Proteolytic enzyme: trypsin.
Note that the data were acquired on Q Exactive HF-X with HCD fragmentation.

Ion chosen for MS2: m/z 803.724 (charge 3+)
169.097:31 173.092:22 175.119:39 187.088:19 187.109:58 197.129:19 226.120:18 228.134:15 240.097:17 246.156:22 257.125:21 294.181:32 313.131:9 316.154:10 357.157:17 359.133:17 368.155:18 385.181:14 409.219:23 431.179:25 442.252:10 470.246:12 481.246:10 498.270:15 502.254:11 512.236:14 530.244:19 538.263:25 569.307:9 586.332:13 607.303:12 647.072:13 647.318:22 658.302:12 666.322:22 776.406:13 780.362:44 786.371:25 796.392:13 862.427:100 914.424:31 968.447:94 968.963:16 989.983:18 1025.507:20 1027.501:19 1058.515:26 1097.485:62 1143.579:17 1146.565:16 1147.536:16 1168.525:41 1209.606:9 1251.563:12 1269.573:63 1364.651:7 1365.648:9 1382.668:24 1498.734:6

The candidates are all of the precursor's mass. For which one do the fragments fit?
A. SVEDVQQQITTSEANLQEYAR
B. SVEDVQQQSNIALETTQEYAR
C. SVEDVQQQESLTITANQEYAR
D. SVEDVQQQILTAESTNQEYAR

D, which is SVEDVQQQILTAESTNQEYAR. How many b and y ions does each candidate match? 15 for A, 13 for B, 14 for C and 19 for D.

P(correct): 0.99
Fragment matches: 169.10 (b2-H2O), 173.09 (internal-TA), 175.12 (y1), 187.11 (b2), 228.13 (internal-VQ), 246.16 (y2), 257.13 (internal-QQ), 316.15 (b3), 385.18 (internal-QQQ), 409.22 (y3), 431.18 (b4), 498.27 (internal-QQQI), 502.25 (a5), 512.24 (b5-H2O), 530.24 (b5), 538.26 (y4), 658.30 (b6), 666.32 (y5), 780.36 (y6), 786.37 (b7), 914.42 (b8), 968.45 (y8), 1027.50 (b9), 1097.49 (y9), 1168.53 (y10), 1251.56 (y11-H2O), 1269.57 (y11), 1364.65 (y12-H2O), 1365.65 (y12-NH3), 1382.67 (y12)